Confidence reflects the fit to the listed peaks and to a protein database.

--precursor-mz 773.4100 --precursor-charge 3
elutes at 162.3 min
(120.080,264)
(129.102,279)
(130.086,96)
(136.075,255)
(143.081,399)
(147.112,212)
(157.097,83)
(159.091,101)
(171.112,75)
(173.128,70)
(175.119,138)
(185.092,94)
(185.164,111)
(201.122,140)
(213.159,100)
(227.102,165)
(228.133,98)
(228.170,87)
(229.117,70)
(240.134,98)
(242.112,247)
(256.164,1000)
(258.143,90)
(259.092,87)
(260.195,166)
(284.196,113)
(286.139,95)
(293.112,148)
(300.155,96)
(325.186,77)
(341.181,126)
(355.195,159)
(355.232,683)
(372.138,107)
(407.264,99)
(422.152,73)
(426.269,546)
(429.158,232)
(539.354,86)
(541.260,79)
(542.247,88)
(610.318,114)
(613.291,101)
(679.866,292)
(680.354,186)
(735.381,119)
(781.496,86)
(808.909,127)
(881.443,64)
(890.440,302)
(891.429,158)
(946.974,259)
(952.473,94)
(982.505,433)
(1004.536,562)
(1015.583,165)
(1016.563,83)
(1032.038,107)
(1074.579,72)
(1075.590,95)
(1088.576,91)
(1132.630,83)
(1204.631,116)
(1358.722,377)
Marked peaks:
- y1, 147.112
- y2, 260.195
- y3, 407.264
- y9, 1004.536
- y10, 1132.630
- y12, 1358.722
- y12^2+, 679.866
- y14^2+, 808.909
- y15^2+, 890.440
- y16^2+, 946.974
- y17^2+, 982.505
- y18^2+, 1032.038
- y19^2+, 1088.576
- b1, 143.081
- b2, 256.164
- b3, 355.232
- b4, 426.269
- b5, 539.354
- y1-18, 129.102
- y1-17, 130.086
- y13-18^2+, 735.381
- a2, 228.170
- int. VA, 171.112
- int. LV-28, 185.164
- int. LD-28, 201.122
- int. LV, 213.159
- int. EP, 227.102
- int. LD, 229.117
- int. EK-18, 240.134
- int. EK, 258.143
- int. EE, 259.092
- int. LVA, 284.196
- int. YE, 293.112
- int. ALD, 300.155
- int. PEK, 355.195
- int. YEE, 422.152
- imm(F), 120.080
- imm(Y), 136.075
Best hit: (+43.01)-VLVALYEEPEKPNSALDFLK, 99%
Modified residues: carbamylation on the N-terminus
Elemental formula: C107H168N24O33
Calculated monoisotopic mass: 2317.2206 Da
Intensity explained: 74%
From protein: c-Myc-binding protein (MYCBP, Q99417)
Measured neutral mass: 2317.208 Da
Order taken from the database: P9-E10, P12-D17

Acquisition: Species sampled: Homo sapiens. The sample: run type: fraction series; strain: HEK293; material: cells; dose: 1 mg peptide; fraction: 01. Digestion: trypsin. Fragmentation was done with HCD.